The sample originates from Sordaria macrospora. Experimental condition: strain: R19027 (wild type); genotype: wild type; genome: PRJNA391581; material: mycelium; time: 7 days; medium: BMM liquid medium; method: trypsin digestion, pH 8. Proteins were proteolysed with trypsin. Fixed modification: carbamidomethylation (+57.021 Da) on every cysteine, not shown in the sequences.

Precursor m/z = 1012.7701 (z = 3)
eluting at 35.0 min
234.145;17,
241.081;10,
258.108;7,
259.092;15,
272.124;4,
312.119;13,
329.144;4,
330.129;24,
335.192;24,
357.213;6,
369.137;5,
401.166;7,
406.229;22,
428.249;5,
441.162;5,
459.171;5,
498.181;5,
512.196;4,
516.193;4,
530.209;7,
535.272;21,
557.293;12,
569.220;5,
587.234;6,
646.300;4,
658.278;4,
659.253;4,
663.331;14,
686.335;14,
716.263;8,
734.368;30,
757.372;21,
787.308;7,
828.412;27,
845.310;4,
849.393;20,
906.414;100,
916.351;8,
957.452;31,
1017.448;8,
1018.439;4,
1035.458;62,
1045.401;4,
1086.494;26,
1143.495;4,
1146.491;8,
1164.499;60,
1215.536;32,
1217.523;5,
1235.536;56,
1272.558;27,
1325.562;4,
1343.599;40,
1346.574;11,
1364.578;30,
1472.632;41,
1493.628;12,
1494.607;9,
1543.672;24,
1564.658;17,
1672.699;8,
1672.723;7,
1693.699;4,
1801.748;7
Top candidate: KEVAEEAAEEEGAEAEEAEEGDAQEATSK
Probability: 0.99
Calculated mass: 3035.2851 Da
Mass error: +1.1 ppm
Cleavages seen: 25 of 28
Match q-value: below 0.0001
From protein: Small ribosomal subunit protein uS4m (SMACR_00920, A0A8S8ZWW5)
Precursor neutral mass: 3035.288 Da
Residues whose order the peaks leave open: K1-V3, S28-K29
Labelled peaks: 906.41 y9, 1035.46 y10, 1164.50 y11, 1235.54 y12, 1472.63 b14, 1343.60 b13, 1215.54 b11, 957.45 b9, 734.37 y7, 1364.58 y13, 828.41 b8, 1272.56 b12, 1086.49 b10, 335.19 y3, 1543.67 b15, 330.13 int AEE, 406.23 y4, 535.27 y5, 757.37 b7, 849.39 y8, 1564.66 y15, 234.15 y2, 259.09 int EE, 686.34 b6, 663.33 y6, 312.12 int AEE-H2O, 1493.63 y14, 557.29 b5, 1346.57 y13-H2O, 241.08 int EE-H2O, 1146.49 y11-H2O, 1017.45 y10-H2O, 1672.72 b16, 1801.75 b17, 401.17 int AEEA, 258.11 int QE, 357.21 b3, 1217.52 y12-H2O, 428.25 b4, 459.17 int AEEE, 1018.44 y10-NH3, 329.14 int AQE, 1693.70 y16, 272.12 int EAA, 646.30 y6-NH3